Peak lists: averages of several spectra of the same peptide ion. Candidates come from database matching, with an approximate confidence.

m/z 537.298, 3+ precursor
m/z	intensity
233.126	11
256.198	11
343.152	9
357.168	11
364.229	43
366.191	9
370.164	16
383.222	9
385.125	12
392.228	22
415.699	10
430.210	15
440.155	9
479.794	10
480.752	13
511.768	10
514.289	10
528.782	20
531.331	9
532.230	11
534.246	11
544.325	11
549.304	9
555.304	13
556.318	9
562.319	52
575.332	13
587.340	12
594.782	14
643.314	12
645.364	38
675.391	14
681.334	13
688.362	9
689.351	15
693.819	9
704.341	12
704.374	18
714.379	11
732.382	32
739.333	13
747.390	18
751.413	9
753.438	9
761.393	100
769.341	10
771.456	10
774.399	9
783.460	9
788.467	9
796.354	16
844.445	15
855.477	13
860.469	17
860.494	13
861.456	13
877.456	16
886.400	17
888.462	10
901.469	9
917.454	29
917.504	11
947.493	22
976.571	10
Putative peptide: HLLPTTSVGEDTIVK
How sure: very strong
Next best: none in contention
Mods: none
Share of listed intensity explained: 28%
Backbone bonds with an ion: 7 of 14
Identified fragments: 364.229 b3, 575.332 y5, 645.364 b6-H2O, 704.374 y6, 732.382 b14++, 761.393 y7, 860.469 y8, 947.493 y9

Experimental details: The specimen is from Zea mays. Method used for fragmentation: CID.